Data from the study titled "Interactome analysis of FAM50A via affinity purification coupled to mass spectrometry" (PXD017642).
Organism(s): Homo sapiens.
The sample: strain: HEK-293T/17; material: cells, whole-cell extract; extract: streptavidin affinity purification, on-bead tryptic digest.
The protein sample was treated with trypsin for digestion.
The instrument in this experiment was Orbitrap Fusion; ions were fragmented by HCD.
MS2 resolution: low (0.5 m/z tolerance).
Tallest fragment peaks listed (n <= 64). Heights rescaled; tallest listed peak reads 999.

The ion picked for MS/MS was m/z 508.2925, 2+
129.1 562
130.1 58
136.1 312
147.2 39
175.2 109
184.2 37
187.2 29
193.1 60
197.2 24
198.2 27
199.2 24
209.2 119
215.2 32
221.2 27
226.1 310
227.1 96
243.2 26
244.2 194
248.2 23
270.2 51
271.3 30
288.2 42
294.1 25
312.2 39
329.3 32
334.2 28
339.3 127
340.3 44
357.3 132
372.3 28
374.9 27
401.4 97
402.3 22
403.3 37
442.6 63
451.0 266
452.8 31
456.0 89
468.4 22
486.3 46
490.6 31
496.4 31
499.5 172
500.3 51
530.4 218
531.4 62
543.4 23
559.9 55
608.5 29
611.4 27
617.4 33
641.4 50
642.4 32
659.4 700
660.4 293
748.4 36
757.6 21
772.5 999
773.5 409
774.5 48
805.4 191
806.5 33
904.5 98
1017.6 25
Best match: LDKETGKPK
Estimated confidence: probable
Alternative assignments: none found
Mods: none
Monoisotopic mass: 1014.5710 Da
Mass error: -0.5 ppm
Bonds covered: 6 of 8
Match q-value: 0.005
Protein: RNA-binding protein EWS (EWSR1, Q01844)
Measured neutral mass: 1014.570 Da
Peptide ends: one end was not made by the enzyme
Annotation:
b7 772.5
y6 659.4
y1-H2O 129.1
b7 isotope 773.5
y2-H2O 226.1
y6 isotope 660.4
y5 530.4
y2 244.2
precursor-H2O++ 499.5
b3 357.3
b3-H2O 339.3
y5 isotope 531.4
y6-H2O 641.4
b4 486.3
y1 147.2
a3 329.3
y4++ 215.2
y3 372.3